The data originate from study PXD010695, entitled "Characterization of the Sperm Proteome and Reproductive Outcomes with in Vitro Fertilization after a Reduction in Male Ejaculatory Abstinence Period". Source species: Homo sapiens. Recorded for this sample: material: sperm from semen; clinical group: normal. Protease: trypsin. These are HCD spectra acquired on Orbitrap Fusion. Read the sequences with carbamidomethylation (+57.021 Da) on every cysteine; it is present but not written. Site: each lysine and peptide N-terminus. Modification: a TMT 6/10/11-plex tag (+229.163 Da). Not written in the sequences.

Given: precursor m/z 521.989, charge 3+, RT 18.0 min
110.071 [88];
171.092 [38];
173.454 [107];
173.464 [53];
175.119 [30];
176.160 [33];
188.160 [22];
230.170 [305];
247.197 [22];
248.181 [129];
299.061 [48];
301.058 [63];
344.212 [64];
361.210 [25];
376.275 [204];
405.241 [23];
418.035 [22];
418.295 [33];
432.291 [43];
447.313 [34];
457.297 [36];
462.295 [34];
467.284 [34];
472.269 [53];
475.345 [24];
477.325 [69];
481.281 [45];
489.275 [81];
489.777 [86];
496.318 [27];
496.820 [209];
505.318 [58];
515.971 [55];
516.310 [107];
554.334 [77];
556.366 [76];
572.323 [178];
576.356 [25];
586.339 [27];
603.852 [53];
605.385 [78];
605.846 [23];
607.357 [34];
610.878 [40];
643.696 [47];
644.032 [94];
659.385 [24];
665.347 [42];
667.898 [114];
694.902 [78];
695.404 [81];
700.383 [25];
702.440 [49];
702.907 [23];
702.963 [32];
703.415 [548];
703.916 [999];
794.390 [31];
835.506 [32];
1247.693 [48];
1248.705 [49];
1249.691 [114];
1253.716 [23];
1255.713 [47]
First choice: NLDQMKK [confident]
Formula: C60[13C]12H125N14[15N]3O18S | Bond coverage: 5 of 6 | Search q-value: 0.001 | Source protein: Protein diaphanous homolog 1 (DIAPH1, O60610) | Location: 1058-1064 | Organism: Homo sapiens | Order not shown by the fragments: M5-K6
Interpreted peaks:
110.071 [88] "?";
171.092 [38] "?";
173.454 [107] "?";
173.464 [53] "?";
175.119 [30] "?";
176.160 [33] "?";
188.160 [22] "?";
230.170 [305] "cleaved tag";
247.197 [22] "?";
248.181 [129] "?";
299.061 [48] "?";
301.058 [63] "?";
344.212 [64] "b1";
361.210 [25] "?";
376.275 [204] "y1";
405.241 [23] "?";
418.035 [22] "?";
418.295 [33] "?";
432.291 [43] "?";
447.313 [34] "?";
457.297 [36] "b2";
462.295 [34] "?";
467.284 [34] "?";
472.269 [53] "?";
475.345 [24] "?";
477.325 [69] "?";
481.281 [45] "?";
489.275 [81] "?";
489.777 [86] "?";
496.318 [27] "?";
496.820 [209] "y4(2+)";
505.318 [58] "?";
515.971 [55] "?";
516.310 [107] "precursor-17(3+)";
554.334 [77] "y5(2+)";
556.366 [76] "?";
572.323 [178] "b3";
576.356 [25] "?";
586.339 [27] "?";
603.852 [53] "?";
605.385 [78] "?";
605.846 [23] "?";
607.357 [34] "?";
610.878 [40] "y6(2+)";
643.696 [47] "?";
644.032 [94] "?";
659.385 [24] "?";
665.347 [42] "?";
667.898 [114] "?";
694.902 [78] "?";
695.404 [81] "?";
700.383 [25] "b4";
702.440 [49] "?";
702.907 [23] "?";
702.963 [32] "?";
703.415 [548] "?";
703.916 [999] "?";
794.390 [31] "?";
835.506 [32] "?";
1247.693 [48] "?";
1248.705 [49] "?";
1249.691 [114] "?";
1253.716 [23] "?";
1255.713 [47] "?"